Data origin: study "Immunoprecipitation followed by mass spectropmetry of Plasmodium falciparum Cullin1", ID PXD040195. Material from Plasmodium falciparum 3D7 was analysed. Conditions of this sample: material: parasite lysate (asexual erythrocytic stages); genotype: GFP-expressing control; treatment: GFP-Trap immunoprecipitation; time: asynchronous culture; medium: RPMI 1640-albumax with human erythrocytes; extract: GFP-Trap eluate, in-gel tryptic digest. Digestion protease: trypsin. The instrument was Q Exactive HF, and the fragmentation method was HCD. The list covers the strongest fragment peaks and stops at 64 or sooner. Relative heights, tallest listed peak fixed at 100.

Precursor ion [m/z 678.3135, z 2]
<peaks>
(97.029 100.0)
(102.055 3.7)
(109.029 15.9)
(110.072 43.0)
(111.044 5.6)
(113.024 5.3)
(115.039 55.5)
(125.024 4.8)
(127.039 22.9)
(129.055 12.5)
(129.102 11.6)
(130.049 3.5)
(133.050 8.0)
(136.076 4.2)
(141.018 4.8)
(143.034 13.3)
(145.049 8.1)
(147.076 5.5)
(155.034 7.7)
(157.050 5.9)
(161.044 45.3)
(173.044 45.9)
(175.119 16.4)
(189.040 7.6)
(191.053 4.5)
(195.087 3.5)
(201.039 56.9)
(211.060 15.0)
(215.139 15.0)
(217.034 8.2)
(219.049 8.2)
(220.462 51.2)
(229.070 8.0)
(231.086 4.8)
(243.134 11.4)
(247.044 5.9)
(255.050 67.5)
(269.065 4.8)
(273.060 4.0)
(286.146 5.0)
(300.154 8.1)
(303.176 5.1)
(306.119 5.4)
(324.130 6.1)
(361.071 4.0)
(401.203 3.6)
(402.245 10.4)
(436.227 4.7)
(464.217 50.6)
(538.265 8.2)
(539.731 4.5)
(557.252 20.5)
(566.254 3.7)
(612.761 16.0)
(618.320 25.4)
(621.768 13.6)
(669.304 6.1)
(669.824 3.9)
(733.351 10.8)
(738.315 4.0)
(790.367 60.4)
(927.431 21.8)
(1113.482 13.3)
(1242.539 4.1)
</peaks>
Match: IEGEHGDSEVQR, confident, 99%
Modifications: none
Molecular formula: C54H86N18O23
Theoretical neutral mass: 1354.6113 Da
Precursor mass error: +0.8 ppm
Share of listed intensity explained: 37%
Cleavages seen: 10 of 11
From protein: 26S protease regulatory subunit 8, putative (PF3D7_1248900, Q8I4U5)
Location: 289-300
Species: Plasmodium falciparum
Precursor neutral mass: 1354.612 Da
Fragment matches: 102.055 is E immonium; 110.072 is H immonium; 175.119 is y1; 215.139 is a2; 243.134 is b2; 286.146 is y2-NH3; 300.154 is b3; 303.176 is y2; 306.119 is GEH-H2O internal; 324.130 is GEH internal; 402.245 is y3; 464.217 is y8²⁺; 538.265 is a5; 557.252 is y10²⁺; 566.254 is b5; 612.761 is y11-H2O²⁺; 618.320 is y5; 621.768 is y11²⁺; 669.304 is p-H2O²⁺; 733.351 is y6; 738.315 is b7; 790.367 is y7; 927.431 is y8; 1113.482 is y10; 1242.539 is y11